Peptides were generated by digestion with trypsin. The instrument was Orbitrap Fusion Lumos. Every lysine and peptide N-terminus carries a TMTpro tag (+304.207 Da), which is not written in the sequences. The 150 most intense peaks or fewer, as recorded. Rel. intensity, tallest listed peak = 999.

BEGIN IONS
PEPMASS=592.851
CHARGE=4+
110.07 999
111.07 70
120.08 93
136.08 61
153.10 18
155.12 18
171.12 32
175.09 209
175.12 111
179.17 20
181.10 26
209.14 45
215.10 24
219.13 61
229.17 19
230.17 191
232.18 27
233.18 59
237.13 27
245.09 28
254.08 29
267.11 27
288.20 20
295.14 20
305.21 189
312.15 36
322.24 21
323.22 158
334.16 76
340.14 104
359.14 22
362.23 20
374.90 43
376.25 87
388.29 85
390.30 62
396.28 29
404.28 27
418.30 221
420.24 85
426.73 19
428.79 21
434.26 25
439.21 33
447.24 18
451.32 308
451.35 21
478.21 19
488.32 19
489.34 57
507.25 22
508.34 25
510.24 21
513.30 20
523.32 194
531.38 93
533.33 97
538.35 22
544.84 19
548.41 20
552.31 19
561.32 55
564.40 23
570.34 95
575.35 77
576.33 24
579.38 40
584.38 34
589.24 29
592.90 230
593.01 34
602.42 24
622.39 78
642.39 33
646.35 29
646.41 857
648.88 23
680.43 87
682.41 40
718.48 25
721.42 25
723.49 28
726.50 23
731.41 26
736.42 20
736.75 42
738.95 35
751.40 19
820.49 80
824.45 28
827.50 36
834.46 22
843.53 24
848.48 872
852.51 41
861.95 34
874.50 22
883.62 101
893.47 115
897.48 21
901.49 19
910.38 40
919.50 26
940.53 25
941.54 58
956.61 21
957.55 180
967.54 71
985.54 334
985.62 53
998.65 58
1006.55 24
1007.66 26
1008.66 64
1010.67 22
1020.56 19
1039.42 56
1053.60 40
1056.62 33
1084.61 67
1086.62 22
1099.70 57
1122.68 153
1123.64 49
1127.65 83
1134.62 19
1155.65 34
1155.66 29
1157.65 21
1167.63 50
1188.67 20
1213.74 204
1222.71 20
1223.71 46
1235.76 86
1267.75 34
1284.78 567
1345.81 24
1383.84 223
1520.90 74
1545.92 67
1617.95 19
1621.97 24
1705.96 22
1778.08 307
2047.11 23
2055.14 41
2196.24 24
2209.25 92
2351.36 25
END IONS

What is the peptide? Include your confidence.
1. ILDW[Oxidation]HVANTDKK 0.90

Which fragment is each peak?
451.32 -> y(1), 883.62 -> y(2), 998.65 -> y(3), 1099.70 -> y(4), 1213.74 -> y(5), 1284.78 -> y(6), 1383.84 -> y(7), 1520.90 -> y(8), 919.50 -> y(10)(2+), 418.30 -> b(1), 531.38 -> b(2), 646.41 -> b(3), 848.48 -> b(4), 985.54 -> b(5), 1084.61 -> b(6), 1155.65 -> b(7), 1267.75 -> y(6)-NH3, 1705.96 -> y(9)-NH3, 390.30 -> a(1), 820.49 -> a(4), 957.55 -> a(5), 1056.62 -> a(6), 1127.65 -> a(7), 209.14 -> int(HV-CO), 237.13 -> int(HV), 312.15 -> int(W[Oxidation]H-CO), 340.14 -> int(W[Oxidation]H), 439.21 -> int(W[Oxidation]HV), 510.24 -> int(W[Oxidation]HVA), 110.07 -> immonium H, 305.21 -> intact tag, 111.07 -> immonium H M+1